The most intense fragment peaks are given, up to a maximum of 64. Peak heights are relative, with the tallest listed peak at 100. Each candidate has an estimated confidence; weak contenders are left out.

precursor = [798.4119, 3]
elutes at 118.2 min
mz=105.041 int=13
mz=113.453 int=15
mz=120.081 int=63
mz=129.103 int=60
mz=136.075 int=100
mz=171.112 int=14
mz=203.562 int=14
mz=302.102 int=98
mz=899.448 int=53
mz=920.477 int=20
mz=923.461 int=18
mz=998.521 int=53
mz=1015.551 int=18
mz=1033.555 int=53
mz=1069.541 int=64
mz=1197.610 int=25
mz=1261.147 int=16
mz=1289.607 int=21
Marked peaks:
120.08	imm(F)
129.10	y1-H2O
136.08	imm(Y)
171.11	int(AV)
899.45	y7
920.48	b8
998.52	y8
1015.55	b9-H2O
1033.56	b9
1069.54	y9
1197.61	y10
Matches:
#1 KISFDLESLYQAVDNLC[Carbamidomethyl]LHK (prob. 0.90)
Modified residues: carbamidomethylation on C17; Molecular formula: C107H169N27O33S; Precursor error: +1.7 ppm; Intensity explained: 73%; Bonds covered: 6 of 19; Precursor neutral mass: 2392.214 Da

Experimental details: Species: Arabidopsis thaliana. Recorded for this sample: strain: Columbia-0; genotype: wild type. Digested with trypsin. Tandem mass spectra were obtained on Q Exactive HF by means of HCD fragmentation.